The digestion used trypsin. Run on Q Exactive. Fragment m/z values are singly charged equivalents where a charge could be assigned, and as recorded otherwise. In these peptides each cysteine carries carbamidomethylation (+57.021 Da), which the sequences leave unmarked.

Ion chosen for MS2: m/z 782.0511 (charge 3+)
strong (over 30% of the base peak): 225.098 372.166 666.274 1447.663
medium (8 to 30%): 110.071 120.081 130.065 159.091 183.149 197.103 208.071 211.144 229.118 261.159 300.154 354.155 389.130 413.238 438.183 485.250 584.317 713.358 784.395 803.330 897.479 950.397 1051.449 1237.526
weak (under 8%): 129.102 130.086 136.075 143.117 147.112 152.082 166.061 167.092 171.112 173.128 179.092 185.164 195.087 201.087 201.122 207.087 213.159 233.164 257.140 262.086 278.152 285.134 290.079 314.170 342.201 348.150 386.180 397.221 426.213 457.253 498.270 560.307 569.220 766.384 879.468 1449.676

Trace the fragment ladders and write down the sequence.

Neutral mass 2343.131 Da (precursor m/z 782.0511, 3+).

We read the y series from the C-terminus, starting from water plus a proton (19.018):
y1 147.112: +128.094 = K
y2 278.152: +131.040 = M
y3 438.183: +160.031 = C(+57.02)
y4 569.220: +131.037 = M
y5 666.274: +97.054 = P
y6 803.330: +137.056 = H
y7 950.397: +147.067 = F
y8 1051.449: +101.052 = T
y9 1237.526: +186.077 = W
y11 1447.663: +210.137 = a gap, perhaps L/I + P
Gap from the last y ion to MH+: 896.48 = a gap (residues unknown)

b ions: N-terminus first, starting mass one proton (1.007):
b2 225.098: +224.091 = a gap, perhaps H + S
b3 372.166: +147.068 = F
b4 485.250: +113.084 = L/I
b5 584.317: +99.067 = V
b6 713.358: +129.041 = E
b7 784.395: +71.037 = A
b8 897.479: +113.084 = L/I

Partial sequence: {224.091}FLVEAL{210.137}WTFHPMCMK. Each L may be isoleucine.

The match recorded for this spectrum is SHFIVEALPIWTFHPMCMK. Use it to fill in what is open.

224.091 Da is SH, whose residues add up to 224.091.
210.137 Da is PI, whose residues add up to 210.137.
Peptide mass: 2343.137 Da (calculated).

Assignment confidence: 0.99
Labelled peaks:
110.07 → imm H
120.08 → imm F
129.10 → y1-H2O
130.09 → y1-NH3
147.11 → y1
159.09 → imm W
183.15 → int LP-CO
185.16 → int IV-CO
197.10 → a2
201.09 → int EA
201.12 → int VE-CO
207.09 → b2-H2O
211.14 → int LP
213.16 → int IV
225.10 → b2
229.12 → int VE
233.16 → int FI-CO
257.14 → int HF-CO
261.16 → int FI
278.15 → y2
285.13 → int HF
300.15 → int VEA
314.17 → int EAL
342.20 → int IVE
354.16 → b3-H2O
372.17 → b3
386.18 → int TFH
389.13 → int PMC
397.22 → int PIW
413.24 → int IVEA
438.18 → y3
457.25 → a4
485.25 → b4
498.27 → int PIWT
569.22 → y4
584.32 → b5
666.27 → y5
713.36 → b6
766.38 → b7-H2O
784.40 → b7
803.33 → y6
879.47 → b8-H2O
897.48 → b8
950.40 → y7
1051.45 → y8
1237.53 → y9
1447.66 → y11